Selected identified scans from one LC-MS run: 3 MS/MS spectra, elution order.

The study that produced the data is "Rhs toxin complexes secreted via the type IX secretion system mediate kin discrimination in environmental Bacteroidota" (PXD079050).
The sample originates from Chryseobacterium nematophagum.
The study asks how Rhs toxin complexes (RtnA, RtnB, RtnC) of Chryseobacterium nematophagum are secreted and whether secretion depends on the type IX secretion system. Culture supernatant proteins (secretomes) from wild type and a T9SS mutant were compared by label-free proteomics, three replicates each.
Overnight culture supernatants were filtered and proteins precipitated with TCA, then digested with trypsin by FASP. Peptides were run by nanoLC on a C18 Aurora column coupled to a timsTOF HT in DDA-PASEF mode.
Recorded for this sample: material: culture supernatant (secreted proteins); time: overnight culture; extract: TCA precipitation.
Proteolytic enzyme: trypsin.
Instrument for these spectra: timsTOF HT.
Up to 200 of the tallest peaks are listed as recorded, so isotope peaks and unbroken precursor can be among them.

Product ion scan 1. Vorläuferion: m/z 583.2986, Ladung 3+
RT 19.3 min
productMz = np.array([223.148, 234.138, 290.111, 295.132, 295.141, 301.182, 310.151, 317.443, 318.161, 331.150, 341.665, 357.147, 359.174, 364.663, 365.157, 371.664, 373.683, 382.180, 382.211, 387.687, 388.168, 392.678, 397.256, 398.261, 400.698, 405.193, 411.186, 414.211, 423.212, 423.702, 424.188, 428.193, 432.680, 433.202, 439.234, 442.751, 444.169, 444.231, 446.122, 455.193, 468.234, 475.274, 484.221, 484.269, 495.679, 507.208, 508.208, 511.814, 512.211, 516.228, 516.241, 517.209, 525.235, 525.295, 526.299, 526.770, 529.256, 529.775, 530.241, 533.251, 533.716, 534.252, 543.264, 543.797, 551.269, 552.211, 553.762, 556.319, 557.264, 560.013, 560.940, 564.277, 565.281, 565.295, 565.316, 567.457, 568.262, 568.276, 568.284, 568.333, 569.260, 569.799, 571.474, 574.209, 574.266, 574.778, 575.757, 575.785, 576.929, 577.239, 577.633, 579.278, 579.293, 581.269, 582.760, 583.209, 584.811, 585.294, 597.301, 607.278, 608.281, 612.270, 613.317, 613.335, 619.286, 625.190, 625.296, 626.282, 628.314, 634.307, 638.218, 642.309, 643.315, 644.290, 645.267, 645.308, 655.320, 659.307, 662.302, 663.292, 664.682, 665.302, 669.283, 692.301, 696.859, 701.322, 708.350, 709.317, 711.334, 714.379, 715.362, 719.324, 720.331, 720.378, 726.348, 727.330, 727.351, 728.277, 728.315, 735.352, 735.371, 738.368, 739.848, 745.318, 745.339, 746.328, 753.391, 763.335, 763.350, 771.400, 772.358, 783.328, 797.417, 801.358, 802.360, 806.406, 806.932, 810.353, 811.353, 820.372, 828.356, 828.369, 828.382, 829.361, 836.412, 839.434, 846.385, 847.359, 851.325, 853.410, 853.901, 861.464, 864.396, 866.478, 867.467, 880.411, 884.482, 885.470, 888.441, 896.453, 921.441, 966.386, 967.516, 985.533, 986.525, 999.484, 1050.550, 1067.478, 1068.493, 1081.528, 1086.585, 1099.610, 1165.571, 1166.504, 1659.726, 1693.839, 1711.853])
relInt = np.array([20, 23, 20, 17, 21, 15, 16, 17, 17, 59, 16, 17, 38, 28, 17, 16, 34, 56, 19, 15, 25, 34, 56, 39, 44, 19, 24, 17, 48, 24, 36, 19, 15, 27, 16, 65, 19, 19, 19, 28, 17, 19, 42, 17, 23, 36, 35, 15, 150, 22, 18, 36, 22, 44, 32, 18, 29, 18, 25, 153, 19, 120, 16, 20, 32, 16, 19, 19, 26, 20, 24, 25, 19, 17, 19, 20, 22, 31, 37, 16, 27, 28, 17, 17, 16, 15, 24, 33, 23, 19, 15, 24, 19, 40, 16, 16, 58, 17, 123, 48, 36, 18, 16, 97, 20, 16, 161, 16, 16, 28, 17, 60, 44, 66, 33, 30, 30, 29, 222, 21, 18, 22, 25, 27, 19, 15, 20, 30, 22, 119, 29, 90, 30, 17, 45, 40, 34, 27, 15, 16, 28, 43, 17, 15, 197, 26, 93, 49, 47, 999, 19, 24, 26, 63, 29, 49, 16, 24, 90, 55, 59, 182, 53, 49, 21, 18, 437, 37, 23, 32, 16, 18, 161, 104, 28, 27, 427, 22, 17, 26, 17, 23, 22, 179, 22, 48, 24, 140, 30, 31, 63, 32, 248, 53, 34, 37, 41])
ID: HPNGQQTTIGTSEHLK (good)
Modifications: none | Chemical formula: C73H118N24O26 | Calculated monoisotopic mass: 1746.8649 Da | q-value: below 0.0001
Interpreted peaks:
mz,ion
397.256,y3 +HLK
613.335,y5 +SE
714.379,y6 +T
771.400,y7 +G
884.482,y8 +I
442.751,y8^2
985.533,y9 +T
1086.585,y10 +T
543.797,y10^2
662.302,b6
763.350,b7 +T
382.180,b7^2
864.396,b8 +T
568.276,b11^2 +IGT
753.391,y7-H2O
866.478,y8-H2O
967.516,y9-H2O
484.269,y9-H2O^2
331.150,b3-H2O
516.228,b5-H2O
644.290,b6-H2O
745.339,b7-H2O
746.328,b7-NH3
846.385,b8-H2O
424.188,b8-NH3^2
634.307,a6
735.352,a7
428.193,int NGQQ

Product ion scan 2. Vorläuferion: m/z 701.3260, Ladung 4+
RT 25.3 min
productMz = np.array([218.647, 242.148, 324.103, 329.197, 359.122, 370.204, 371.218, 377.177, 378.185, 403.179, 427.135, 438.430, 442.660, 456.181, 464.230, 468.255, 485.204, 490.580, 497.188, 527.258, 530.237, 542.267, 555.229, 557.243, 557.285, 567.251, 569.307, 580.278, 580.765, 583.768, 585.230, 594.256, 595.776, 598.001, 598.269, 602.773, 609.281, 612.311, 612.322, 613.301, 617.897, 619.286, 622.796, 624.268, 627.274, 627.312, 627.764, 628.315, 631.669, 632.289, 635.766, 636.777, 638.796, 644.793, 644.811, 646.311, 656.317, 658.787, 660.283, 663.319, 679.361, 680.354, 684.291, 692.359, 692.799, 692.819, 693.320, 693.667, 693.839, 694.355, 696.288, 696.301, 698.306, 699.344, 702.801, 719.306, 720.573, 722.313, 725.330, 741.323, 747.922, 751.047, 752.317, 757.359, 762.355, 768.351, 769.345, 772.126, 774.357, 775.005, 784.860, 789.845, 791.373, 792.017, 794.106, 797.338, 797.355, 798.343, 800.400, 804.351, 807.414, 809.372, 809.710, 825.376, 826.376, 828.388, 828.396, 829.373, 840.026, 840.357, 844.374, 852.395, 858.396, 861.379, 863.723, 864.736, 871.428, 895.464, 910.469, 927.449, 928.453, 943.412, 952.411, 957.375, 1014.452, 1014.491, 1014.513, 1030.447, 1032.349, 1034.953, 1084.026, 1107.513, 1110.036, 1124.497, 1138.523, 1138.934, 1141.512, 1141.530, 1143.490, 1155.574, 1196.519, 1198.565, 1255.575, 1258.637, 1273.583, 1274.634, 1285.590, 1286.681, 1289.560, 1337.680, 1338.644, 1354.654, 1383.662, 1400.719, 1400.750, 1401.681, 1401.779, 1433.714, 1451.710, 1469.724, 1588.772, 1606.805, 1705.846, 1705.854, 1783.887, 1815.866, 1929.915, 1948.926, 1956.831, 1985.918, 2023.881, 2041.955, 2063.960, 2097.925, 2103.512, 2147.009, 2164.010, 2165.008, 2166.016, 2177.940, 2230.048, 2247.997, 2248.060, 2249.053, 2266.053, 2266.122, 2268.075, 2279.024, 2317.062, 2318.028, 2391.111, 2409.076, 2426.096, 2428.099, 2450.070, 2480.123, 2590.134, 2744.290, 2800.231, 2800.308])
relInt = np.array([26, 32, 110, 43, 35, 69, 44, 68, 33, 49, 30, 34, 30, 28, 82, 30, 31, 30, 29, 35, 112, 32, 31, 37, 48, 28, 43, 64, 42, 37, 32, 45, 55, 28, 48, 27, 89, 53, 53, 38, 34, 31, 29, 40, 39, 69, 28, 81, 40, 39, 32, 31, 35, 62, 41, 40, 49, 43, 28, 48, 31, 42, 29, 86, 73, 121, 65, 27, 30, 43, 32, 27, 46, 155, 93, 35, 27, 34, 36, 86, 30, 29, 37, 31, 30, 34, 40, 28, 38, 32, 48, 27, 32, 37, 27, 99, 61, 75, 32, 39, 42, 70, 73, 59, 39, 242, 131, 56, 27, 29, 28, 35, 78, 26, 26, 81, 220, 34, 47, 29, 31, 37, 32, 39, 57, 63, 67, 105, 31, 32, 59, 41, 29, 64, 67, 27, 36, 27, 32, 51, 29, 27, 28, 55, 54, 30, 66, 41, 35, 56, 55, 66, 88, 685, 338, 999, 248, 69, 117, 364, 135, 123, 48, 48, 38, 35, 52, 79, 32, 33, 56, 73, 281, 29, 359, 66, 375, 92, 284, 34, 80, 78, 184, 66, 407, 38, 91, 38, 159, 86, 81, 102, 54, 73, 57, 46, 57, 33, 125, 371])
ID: NVYC(cam)TTDENVHPVGTTSVESGSHSPK (firm)
Modifications: carbamidomethylation on C4 | Chemical formula: C116H180N34O45S | Calculated monoisotopic mass: 2801.2563 Da | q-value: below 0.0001
Interpreted peaks:
mz,ion
468.255,y4
612.311,y6 +GS
699.344,y7 +S
828.388,y8 +E
927.449,y9 +V
464.230,y9^2
1014.491,y10 +S
1469.724,y15
490.580,y15^3
1606.805,y16 +H
1705.854,y17 +V
1948.926,y19 +EN
2063.960,y20 +D
2266.053,y22 +TT
2426.096,y23 +C(cam)
809.372,y23^3
863.723,y24^3 +Y
377.177,b3 +NVY
844.374,b15^2
2247.997,b21
1124.497,b21^2
1198.565,y12-H2O
1255.575,y13-H2O
1354.654,y14-H2O
1451.710,y15-H2O
1588.772,y16-H2O
2147.009,y21-H2O
2248.060,y22-H2O
2409.076,y23-NH3
2318.028,b22-NH3
359.122,int DEN
809.710,y23^3 iso1
928.453,y9 iso1
2249.053,y22-H2O iso1

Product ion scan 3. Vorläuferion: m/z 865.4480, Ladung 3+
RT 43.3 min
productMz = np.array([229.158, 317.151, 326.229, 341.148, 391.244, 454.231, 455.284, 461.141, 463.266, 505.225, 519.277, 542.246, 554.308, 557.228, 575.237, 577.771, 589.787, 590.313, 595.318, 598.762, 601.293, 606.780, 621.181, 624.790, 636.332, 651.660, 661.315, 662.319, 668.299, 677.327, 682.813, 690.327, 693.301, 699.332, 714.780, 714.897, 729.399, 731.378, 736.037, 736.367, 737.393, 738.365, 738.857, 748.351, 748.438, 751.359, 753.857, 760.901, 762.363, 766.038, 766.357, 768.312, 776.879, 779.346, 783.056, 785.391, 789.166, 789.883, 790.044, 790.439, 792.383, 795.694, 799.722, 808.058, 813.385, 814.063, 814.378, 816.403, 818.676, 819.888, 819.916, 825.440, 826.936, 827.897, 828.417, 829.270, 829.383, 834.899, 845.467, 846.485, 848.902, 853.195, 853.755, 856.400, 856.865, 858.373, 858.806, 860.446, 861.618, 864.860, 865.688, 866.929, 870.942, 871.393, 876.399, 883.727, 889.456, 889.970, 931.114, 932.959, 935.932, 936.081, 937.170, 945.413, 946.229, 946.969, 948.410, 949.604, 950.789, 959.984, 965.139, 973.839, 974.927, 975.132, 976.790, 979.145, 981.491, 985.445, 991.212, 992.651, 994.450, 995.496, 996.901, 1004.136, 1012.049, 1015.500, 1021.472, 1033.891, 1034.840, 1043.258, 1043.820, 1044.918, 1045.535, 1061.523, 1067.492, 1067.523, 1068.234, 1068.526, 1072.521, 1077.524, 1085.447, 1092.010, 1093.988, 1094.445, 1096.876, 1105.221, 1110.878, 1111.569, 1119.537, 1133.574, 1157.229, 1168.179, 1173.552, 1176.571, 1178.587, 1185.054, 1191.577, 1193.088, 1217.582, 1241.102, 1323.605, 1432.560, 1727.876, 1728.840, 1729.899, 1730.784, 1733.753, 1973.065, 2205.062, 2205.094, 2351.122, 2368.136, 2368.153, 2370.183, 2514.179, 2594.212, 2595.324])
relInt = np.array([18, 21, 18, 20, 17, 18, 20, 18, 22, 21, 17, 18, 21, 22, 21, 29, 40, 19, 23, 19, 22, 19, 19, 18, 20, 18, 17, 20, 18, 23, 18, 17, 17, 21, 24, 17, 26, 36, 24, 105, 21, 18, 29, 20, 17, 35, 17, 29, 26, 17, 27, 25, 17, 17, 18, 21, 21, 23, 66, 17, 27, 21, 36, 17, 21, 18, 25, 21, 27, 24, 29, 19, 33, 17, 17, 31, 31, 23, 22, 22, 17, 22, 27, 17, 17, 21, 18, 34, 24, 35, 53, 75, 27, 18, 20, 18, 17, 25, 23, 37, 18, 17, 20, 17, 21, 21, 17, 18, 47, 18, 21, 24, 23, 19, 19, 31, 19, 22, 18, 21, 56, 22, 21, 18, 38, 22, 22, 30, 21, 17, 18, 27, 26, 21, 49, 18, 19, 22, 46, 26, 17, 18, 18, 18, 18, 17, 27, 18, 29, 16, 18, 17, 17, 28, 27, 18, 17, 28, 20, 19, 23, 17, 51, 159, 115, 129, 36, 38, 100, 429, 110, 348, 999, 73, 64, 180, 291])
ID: LIYPNESEEVNKFWLVKDENK (good)
Modifications: none | Chemical formula: C119H180N28O37 | Calculated monoisotopic mass: 2593.3064 Da | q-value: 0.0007
Interpreted peaks:
mz,ion
505.225,y4
845.467,y7 +LVK
1178.587,y9 +FW
889.456,y14^2
932.959,y15^2 +S
2205.062,y18 +PNE
2368.153,y19 +Y
790.044,y19^3
1241.102,y20^2 +I
981.491,b16^2
1045.535,b17^2 +K
2205.094,b18 +D
816.403,y13-NH3^2
2351.122,y19-NH3